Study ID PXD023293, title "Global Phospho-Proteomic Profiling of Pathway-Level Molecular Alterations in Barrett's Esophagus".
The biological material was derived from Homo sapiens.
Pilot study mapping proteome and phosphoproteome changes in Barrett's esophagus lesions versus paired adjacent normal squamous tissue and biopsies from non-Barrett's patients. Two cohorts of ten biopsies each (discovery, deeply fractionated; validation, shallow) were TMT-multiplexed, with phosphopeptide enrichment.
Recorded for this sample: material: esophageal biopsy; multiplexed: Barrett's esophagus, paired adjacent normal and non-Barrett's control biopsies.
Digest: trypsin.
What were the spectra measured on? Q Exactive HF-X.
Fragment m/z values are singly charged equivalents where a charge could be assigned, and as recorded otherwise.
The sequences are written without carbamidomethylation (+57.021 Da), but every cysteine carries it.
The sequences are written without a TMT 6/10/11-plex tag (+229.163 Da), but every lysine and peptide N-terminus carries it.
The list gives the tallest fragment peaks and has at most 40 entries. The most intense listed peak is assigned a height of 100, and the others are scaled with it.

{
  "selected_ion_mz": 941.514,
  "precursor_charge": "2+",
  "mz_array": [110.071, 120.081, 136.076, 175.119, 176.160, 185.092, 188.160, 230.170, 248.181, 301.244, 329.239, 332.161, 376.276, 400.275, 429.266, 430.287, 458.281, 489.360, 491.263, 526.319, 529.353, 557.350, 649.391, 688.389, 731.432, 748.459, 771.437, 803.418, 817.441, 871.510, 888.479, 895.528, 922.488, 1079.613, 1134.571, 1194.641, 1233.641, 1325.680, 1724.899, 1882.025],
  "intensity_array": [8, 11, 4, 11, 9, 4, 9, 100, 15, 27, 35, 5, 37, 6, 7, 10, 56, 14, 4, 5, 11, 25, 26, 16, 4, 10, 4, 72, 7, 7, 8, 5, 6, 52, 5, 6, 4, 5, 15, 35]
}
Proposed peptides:
#1 VEVMDPSFVCLK: 99%
Modified residues: only the fixed ones | Formula: C79[13C]8H142N16[15N]2O23S2 | Calculated monoisotopic mass: 1881.0146 Da | Bond coverage: 10 of 11 | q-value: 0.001 | Taxon: Homo sapiens | Measured neutral mass: 1881.013 Da | Specificity: one end was not made by the enzyme
Fragment ions:
- 376.276: y1
- 489.360: y2
- 649.391: y3
- 748.459: y4
- 895.528: y5
- 1079.613: y7
- 1194.641: y8
- 1325.680: y9
- 329.239: b1
- 458.281: b2
- 557.350: b3
- 688.389: b4
- 803.418: b5
- 1134.571: b8
- 1233.641: b9
- 731.432: y4-NH3
- 301.244: a1
- 430.287: a2
- 529.353: a3
- 1882.025: precursor
- 185.092: int(PS)
- 332.161: int(PSF)
- 120.081: imm. F
- 230.170: whole tag